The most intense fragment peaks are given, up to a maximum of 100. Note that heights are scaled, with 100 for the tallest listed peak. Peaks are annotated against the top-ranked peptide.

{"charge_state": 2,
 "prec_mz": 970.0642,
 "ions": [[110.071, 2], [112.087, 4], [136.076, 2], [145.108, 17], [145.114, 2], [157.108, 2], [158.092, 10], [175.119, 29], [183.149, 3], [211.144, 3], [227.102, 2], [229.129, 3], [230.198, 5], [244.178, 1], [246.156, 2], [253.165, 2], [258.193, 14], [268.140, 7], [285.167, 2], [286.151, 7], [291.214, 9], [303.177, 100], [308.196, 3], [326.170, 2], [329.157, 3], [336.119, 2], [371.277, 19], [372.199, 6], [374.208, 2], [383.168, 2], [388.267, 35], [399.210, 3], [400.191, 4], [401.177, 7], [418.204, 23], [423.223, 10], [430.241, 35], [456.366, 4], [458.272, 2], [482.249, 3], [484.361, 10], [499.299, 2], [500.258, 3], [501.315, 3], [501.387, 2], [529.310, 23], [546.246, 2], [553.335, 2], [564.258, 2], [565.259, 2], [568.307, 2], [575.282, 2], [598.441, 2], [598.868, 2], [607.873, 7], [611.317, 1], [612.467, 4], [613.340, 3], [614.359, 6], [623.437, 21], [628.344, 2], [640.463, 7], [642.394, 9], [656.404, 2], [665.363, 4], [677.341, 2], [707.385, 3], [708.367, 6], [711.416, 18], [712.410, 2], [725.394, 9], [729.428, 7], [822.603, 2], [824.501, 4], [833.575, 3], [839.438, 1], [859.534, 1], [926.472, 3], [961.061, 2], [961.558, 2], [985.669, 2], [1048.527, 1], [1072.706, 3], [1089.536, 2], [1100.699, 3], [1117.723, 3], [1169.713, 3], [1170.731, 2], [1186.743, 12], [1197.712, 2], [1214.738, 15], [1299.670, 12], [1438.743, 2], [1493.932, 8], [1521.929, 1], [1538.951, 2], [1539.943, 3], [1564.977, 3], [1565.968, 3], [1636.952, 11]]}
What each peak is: 112.087 -> R-NH3 immonium; 136.076 -> Y immonium; 145.108 -> whole tag; 157.108 -> y_1-H2O; 158.092 -> y_1-NH3; 175.119 -> y_1; 183.149 -> int PL-CO; 211.144 -> int PL; 229.129 -> y_2-NH3; 230.198 -> a_1; 246.156 -> y_2; 258.193 -> b_1; 285.167 -> y_3-H2O; 286.151 -> y_3-NH3; 303.177 -> y_3; 308.196 -> int PPL; 326.170 -> int PLN(deam); 371.277 -> b_2; 374.208 -> int PLY; 400.191 -> y_4-H2O; 401.177 -> y_4-NH3; 418.204 -> y_4; 423.223 -> int PPLN(deam); 456.366 -> a_3; 484.361 -> b_3; 575.282 -> int PLYSN; 598.868 -> b_9-H2O^2; 607.873 -> b_9^2; 611.317 -> y_6-NH3; 612.467 -> a_4; 623.437 -> b_4-NH3; 628.344 -> y_6; 640.463 -> b_4; 656.404 -> b_10^2; 708.367 -> y_7-NH3; 725.394 -> y_7; 833.575 -> b_6-NH3; 839.438 -> y_8; 926.472 -> y_9; 961.061 -> parent-H2O^2; 961.558 -> parent-NH3^2; 1072.706 -> a_8; 1089.536 -> y_10; 1100.699 -> b_8; 1186.743 -> a_9; 1197.712 -> b_9-NH3; 1214.738 -> b_9; 1299.670 -> y_12; 1438.743 -> y_13-NH3; 1493.932 -> a_12; 1521.929 -> b_12; 1636.952 -> b_13
Interpretation: (itraq4)-ILIRPLYSNPPLN(deam)GAR
Confidence: 99%
Modified residues: an iTRAQ 4-plex tag on the N-terminus and deamidation on N13 | Theoretical neutral mass: 1938.1173 Da | Precursor mass error: -1.8 ppm | Explained intensity: 64% | Cleavages seen: 13 of 15 | From protein: Aspartate aminotransferase, mitochondrial (Got2, P05202) | Location: 310-325 | Protein's organism: Mus musculus | Order taken from the database: P5-L6, P11-L12

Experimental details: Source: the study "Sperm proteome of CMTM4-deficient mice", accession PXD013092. The sample analysed here came from Mus musculus. Sample conditions: material: sperm; itraq mix: Cmtm4 knockout and wild type. The digestion used trypsin. Mass spectrometer used: Q Exactive.